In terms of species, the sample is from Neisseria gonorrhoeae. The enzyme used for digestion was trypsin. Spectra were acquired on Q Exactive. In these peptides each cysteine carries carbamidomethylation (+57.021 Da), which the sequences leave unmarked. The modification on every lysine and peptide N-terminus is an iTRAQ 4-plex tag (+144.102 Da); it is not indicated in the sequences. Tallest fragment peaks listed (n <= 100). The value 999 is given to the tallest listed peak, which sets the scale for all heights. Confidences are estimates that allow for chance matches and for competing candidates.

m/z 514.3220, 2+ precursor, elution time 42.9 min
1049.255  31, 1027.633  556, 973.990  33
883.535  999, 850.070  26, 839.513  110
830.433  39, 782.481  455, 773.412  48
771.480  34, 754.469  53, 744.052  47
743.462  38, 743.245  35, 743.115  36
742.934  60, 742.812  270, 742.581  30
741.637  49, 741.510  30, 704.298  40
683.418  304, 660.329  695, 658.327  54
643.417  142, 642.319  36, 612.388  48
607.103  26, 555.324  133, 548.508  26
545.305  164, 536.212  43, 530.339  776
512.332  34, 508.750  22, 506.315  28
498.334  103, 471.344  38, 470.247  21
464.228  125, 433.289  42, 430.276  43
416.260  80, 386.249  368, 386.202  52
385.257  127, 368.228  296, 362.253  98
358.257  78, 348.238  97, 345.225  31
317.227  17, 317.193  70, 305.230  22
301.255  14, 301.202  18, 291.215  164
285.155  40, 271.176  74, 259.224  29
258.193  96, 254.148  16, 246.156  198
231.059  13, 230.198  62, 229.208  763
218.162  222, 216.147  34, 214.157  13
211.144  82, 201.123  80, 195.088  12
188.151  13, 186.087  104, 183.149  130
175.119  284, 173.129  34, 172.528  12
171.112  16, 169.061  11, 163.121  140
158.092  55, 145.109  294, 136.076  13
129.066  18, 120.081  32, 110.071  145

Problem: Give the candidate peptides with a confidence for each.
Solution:
#1 TVANIPLR	99%

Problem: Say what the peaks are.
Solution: 145.11 tag ion, 158.09 y1-NH3, 175.12 y1, 218.16 a1, 246.16 b1, 271.18 y2-NH3, 285.16 internal VAN, 317.23 a2, 345.23 b2, 368.23 y3-NH3, 385.26 y3, 416.26 b3, 498.33 y4, 612.39 y5, 683.42 y6, 782.48 y7, 1027.63 parent

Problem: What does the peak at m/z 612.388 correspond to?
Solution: You are looking at y5 at m/z 612.388, which corresponds to the last 5 residues (NIPLR), charge 1+.

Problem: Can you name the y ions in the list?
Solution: y1, y3, y4, y5, y6 and y7.

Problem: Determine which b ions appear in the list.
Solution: b1, b2 and b3.

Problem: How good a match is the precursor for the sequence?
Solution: The calculated m/z comes out at 514.3227, for an error of -1.3 ppm.